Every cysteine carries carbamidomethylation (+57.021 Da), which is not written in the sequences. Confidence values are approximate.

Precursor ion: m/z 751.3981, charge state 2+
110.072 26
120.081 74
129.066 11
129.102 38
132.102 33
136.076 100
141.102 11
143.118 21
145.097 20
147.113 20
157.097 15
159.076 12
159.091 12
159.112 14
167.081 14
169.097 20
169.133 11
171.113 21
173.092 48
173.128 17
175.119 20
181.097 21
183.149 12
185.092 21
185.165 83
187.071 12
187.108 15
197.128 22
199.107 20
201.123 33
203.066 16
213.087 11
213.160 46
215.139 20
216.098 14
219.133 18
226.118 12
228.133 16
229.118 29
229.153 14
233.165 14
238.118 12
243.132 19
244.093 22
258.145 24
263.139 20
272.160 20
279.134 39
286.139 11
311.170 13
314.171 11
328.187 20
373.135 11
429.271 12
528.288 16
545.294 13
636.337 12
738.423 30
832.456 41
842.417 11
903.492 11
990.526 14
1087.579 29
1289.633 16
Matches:
#1 VLDSPSAPVNFEVK (prob. 99%)
Modified residues: none | Theoretical neutral mass: 1500.7824 Da | Precursor mass error: -0.5 ppm | Organism: Danio rerio | Precursor neutral mass: 1500.782 Da | Stretches of unproven order: V1-L2, P8-V9, N10-V13
Interpreted peaks: 120.081 (immonium F), 129.102 (y1-H2O), 147.113 (y1), 185.165 (a2), 213.160 (b2), 229.153 (y2-NH3), 311.170 (internal PVN), 328.187 (b3), 636.337 (y5), 832.456 (y7), 903.492 (y8), 990.526 (y9), 1087.579 (y10), 1289.633 (y12)

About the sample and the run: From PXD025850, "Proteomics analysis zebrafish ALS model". Sample organism: Danio rerio. Recorded for this sample: material: whole larvae; time: 6 days post fertilization. The protease here was trypsin. Data were collected on Q Exactive.